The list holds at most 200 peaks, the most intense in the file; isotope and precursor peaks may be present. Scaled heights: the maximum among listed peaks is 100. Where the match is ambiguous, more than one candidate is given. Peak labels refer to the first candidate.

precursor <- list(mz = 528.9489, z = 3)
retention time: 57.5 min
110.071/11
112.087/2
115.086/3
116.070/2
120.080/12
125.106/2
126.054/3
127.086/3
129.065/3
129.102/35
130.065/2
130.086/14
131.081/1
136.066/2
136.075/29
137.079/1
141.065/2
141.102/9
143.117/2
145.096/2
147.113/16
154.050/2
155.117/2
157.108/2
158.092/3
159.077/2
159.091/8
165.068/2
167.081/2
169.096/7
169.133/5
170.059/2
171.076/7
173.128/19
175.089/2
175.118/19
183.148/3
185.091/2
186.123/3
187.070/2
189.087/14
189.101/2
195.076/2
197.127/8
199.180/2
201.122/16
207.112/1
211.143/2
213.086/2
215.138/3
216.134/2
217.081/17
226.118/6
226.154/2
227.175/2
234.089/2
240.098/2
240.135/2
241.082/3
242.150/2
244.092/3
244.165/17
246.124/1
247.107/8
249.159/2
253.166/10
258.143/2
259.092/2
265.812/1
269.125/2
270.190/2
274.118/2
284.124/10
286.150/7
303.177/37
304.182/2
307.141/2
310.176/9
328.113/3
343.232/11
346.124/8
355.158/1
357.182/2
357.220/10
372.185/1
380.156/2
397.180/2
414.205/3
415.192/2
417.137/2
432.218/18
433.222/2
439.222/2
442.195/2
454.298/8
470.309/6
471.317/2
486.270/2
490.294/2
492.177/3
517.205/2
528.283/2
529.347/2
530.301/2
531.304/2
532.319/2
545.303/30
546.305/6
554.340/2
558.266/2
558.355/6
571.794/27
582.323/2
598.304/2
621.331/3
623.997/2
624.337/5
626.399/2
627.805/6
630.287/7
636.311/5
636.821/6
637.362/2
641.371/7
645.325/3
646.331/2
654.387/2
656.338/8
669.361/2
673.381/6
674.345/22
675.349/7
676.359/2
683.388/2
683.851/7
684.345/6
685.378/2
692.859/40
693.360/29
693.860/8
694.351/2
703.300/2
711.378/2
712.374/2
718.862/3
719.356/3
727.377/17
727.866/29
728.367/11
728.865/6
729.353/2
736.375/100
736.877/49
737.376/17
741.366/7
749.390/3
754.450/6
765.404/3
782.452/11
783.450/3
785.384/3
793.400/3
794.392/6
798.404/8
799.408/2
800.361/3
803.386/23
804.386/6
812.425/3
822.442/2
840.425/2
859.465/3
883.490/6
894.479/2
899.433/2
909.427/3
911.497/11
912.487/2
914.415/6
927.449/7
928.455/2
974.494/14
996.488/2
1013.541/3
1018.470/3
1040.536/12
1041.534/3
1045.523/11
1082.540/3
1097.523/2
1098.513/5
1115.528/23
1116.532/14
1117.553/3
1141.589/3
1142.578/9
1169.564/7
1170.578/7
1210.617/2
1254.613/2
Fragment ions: 175.12 = y_1 | 303.18 = y_2 | 432.22 = y_3 | 545.30 = y_4 | 674.35 = y_5 | 803.39 = y_6 | 1018.47 = y_8 | 1115.53 = y_9 | 558.27 = y_9^2 | 636.31 = y_10^2 | 692.86 = y_11^2 | 736.38 = y_12^2 | 201.12 = b_2 | 470.31 = b_4 | 654.39 = b_6 | 782.45 = b_7 | 911.50 = b_8 | 1040.54 = b_9 | 157.11 = y_1-H2O | 158.09 = y_1-NH3 | 286.15 = y_2-NH3 | 414.21 = y_3-H2O | 415.19 = y_3-NH3 | 656.34 = y_5-H2O | 785.38 = y_6-H2O | 914.42 = y_7-NH3 | 1097.52 = y_9-H2O | 1098.51 = y_9-NH3 | 1254.61 = y_10-NH3 | 627.81 = y_10-NH3^2 | 683.85 = y_11-H2O^2 | 727.38 = y_12-H2O^2 | 727.87 = y_12-NH3^2 | 637.36 = b_6-NH3 | 173.13 = a_2 | 626.40 = a_6 | 754.45 = a_7 | 167.08 = int PS-H2O | 185.09 = int PS | 241.08 = int EE-H2O | 259.09 = int EE | 270.19 = int LR | 357.22 = int SLR | 442.20 = int PSQE | 112.09 = imm. R-NH3 | 304.18 = y_2 M+1 | 433.22 = y_3 M+1 | 471.32 = b_4 M+1 | 546.31 = y_4 M+1 | 675.35 = y_5 M+1 | 693.36 = y_11^2 M+1 | 693.86 = y_11^2 M+2 | 728.37 = y_12-NH3^2 M+1 | 728.87 = y_12-NH3^2 M+2 | 736.88 = y_12^2 M+1 | 737.38 = y_12^2 M+2 | 783.45 = b_7 M+1 | 804.39 = y_6 M+1 | 1041.53 = b_9 M+1 | 1116.53 = y_9 M+1
Candidate: LSLRPSQEELEQR
Certainty: 99%
Could also be: none found
Modified residues: none | Formula: C66H113N21O24 | Calculated monoisotopic mass: 1583.8267 Da | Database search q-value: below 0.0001 | Source protein: Phosphatase and actin regulator (MEDL_6413, A0A8S3Q2Z7) | Position in protein: 490-502 | Measured neutral mass: 1583.825 Da

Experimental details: Origin (species): Mytilus edulis. Conditions of this sample: material: digestive gland mitochondria; extract: phosphoprotein enrichment; treatment: hypoxia-reoxygenation (10 min anoxia, 15 min reoxygenation). Protease: trypsin. Instrument for these spectra: Q Exactive.